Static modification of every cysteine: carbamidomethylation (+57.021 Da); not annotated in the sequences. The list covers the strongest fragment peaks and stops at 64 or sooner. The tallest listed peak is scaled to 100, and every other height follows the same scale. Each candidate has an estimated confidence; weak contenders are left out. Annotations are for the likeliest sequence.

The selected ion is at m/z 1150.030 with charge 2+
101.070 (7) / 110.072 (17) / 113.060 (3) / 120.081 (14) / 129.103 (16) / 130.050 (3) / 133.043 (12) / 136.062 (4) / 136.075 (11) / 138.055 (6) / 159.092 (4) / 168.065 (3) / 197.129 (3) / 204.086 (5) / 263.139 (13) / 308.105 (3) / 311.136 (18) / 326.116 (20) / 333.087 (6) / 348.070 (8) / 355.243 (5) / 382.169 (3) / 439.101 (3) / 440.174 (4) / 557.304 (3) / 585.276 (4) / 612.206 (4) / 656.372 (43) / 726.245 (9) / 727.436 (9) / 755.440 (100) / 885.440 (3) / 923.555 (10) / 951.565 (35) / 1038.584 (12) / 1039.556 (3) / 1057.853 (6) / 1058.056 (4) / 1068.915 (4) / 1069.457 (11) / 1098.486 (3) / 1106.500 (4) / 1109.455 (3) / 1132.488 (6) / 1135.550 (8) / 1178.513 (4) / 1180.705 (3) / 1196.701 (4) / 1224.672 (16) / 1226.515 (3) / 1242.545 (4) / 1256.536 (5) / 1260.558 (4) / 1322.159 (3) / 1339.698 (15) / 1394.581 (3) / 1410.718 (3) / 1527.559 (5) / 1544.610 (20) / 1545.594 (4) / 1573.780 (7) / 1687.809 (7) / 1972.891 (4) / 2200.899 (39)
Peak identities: b7 755.440 | b6 656.372 | b9 951.565 | y2 326.116 | y13 1544.610 | b11 1224.672 | b12 1339.698 | imm. F 120.081 | b10 1038.584 | imm. C(cam) 133.043 | y6 726.245 | internal GDC 333.087 | b3 355.243 | imm. W 159.092 | y5 612.206 | internal VP 197.129 | y2-H2O 308.105
Peptide: VVRATEVPVSWDSFNNGDCF
ID confidence: 0.99
Mods: only the fixed ones; Calculated mass: 2298.0375 Da; Explained intensity: 51%; Backbone bonds with an ion: 10 of 19; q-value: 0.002; From protein: Gelsolin (Gsn, P13020); Neutral mass: 2298.045 Da; Order taken from the database: V1-R3, A4-E6, P8-V9, S13-F14, N16-D18, C19-F20

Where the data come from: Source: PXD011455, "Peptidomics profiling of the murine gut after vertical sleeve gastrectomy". Sample from Mus musculus. Sample conditions: extract: 80% acetonitrile supernatant, HLB solid phase extraction, reduced and alkylated peptides. A protease was not used on the sample before the peptides were measured. Spectra were acquired on Q Exactive.